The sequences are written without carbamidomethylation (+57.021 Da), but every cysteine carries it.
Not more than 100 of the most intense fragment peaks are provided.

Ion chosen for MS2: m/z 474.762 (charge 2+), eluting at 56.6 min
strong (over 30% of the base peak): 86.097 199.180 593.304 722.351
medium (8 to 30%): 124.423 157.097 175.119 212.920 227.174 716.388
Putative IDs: {"ILEAAFER": "highly likely, 90%"}
Modified residues: none
Molecular formula: C43H69N11O13
Monoisotopic mass: 947.5076 Da
Intensity explained: 86%
Bond coverage: 3 of 7
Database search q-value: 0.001
Order not shown by the fragments: A4-E7
Assigned peaks:
- 86.10: Imm-L/I
- 175.12: y1
- 199.18: a2
- 227.17: b2
- 593.30: y5
- 722.35: y6

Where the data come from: The sample originates from Microbacterium sp. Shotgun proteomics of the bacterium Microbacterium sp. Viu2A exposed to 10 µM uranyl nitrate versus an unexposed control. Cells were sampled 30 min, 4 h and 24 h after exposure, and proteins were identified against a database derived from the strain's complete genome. Recorded for this sample: strain: Viu2A. The protein sample was treated with trypsin for digestion. MS/MS acquired on Q Exactive HF.